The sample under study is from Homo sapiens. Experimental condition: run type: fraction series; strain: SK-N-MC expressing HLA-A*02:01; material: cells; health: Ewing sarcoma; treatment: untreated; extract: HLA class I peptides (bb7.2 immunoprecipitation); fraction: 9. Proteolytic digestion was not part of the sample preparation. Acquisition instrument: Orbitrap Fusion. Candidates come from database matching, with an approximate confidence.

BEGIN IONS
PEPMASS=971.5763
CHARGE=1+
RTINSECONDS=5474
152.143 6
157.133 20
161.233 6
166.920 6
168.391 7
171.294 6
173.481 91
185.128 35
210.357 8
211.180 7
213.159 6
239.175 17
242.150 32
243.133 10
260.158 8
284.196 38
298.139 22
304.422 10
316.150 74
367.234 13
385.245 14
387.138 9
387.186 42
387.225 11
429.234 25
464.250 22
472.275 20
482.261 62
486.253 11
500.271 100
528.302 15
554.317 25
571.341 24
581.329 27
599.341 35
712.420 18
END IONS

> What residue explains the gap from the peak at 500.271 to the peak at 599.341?
The residue matching the gap of 99.070 is valine (V), residue mass 99.068.

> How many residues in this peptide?
9 residues long.

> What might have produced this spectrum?
ALVTDVIQL
Confidence: 99%

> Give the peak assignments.
157.13 (a2) | 185.13 (b2) | 213.16 (LV internal) | 242.15 (y2-18) | 260.16 (y2) | 284.20 (b3) | 298.14 (VTD-18 internal) | 316.15 (VTD internal) | 367.23 (b4-18) | 385.25 (b4) | 429.23 (LVTD internal) | 472.28 (a5) | 482.26 (b5-18) | 500.27 (b5) | 571.34 (a6) | 581.33 (b6-18) | 599.34 (b6) | 712.42 (b7)

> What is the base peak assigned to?
Ion b5 is the peak at m/z 500.271: the first 5 residues (ALVTD), charge 1+.

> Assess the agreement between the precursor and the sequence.
Error in ppm: -0.9 (calculated m/z 971.5772).

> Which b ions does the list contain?
b2, b3, b4, b5, b6 and b7.